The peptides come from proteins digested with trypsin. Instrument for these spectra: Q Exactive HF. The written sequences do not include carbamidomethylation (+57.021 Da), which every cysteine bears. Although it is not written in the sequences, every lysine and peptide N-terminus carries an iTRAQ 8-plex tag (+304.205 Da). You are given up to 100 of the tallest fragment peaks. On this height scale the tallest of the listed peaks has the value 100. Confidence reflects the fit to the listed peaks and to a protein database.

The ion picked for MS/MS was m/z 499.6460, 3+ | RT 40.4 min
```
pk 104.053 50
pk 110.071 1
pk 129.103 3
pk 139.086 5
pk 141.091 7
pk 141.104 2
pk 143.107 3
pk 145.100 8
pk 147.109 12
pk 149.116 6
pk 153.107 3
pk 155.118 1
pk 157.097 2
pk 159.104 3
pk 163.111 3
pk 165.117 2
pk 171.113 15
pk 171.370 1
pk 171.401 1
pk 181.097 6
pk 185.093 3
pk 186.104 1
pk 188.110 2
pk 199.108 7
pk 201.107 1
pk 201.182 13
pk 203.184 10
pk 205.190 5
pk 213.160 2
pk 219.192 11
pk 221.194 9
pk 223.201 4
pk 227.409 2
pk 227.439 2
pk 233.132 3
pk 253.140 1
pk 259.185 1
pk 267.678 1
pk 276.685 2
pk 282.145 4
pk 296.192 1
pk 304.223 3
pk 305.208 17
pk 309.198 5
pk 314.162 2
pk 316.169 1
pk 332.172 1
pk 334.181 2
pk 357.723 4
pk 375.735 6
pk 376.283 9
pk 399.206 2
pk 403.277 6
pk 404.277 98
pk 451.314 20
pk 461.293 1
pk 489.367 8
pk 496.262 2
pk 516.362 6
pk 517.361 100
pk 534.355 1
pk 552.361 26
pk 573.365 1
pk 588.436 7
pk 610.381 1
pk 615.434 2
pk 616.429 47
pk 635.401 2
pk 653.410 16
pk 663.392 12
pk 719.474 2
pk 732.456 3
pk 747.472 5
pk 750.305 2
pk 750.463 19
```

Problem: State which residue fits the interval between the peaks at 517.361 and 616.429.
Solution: The difference is 99.068, which corresponds to valine (V), residue mass 99.068.

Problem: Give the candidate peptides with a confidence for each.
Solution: VIVMPTTK - firm

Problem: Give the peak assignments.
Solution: {"y1+": 451.314, "y2+": 552.361, "y2++": 276.685, "y3+": 653.410, "y4+": 750.463, "y4++": 375.735, "b1+": 404.277, "b2+": 517.361, "b3+": 616.429, "b4+": 747.472, "y2-H2O+": 534.355, "y2-H2O++": 267.678, "y3-H2O+": 635.401, "y4-H2O+": 732.456, "a1+": 376.283, "a2+": 489.367, "a3+": 588.436, "a4+": 719.474, "int. PT-CO": 171.113, "int. PT-H2O": 181.097, "int. PT": 199.108, "int. IV": 213.160, "imm(M)": 104.053}

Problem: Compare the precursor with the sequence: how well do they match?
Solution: The calculated m/z comes out at 499.6492, for an error of -6.4 ppm.

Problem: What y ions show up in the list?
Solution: y1, y2, y3 and y4.